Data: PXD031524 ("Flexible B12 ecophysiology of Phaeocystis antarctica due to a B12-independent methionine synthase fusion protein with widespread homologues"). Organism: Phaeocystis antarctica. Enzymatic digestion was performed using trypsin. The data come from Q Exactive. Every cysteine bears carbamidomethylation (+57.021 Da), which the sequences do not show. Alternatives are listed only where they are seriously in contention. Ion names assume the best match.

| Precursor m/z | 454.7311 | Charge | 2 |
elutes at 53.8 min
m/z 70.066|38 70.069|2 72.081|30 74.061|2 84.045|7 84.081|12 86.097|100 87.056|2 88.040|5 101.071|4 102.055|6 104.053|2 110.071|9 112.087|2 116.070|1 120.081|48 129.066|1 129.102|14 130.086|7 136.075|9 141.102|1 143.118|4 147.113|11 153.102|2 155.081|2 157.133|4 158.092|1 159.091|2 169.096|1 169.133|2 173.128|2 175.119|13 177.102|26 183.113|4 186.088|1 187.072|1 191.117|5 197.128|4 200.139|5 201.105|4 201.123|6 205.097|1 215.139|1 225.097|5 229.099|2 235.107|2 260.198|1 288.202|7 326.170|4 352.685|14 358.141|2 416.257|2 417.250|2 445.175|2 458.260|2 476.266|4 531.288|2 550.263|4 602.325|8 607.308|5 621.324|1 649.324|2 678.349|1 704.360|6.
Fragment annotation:
86.10  L/I immonium
120.08  F immonium
70.07  P immonium
177.10  a(2)
129.10  y(1)-H2O
352.69  y(6)(2+)
84.08  K-NH3 immonium
147.11  y(1)
130.09  y(1)-NH3
84.05  E-H2O immonium
102.06  E immonium
704.36  y(6)
201.12  internal SL
607.31  y(5)
183.11  internal SL-H2O
476.27  y(4)
201.11  internal PM-CO
104.05  M immonium
229.10  internal PM
173.13  internal SL-CO
458.26  y(4)-H2O
358.14  internal PME
445.18  internal PMES
260.20  y(2)
205.10  b(2)
Rank 1: GFPMESLK
Probability: 98%
Error: +0.3 ppm
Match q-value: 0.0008
Taxon: Phaeocystis antarctica
Order taken from the database: G1-F2, E5-S6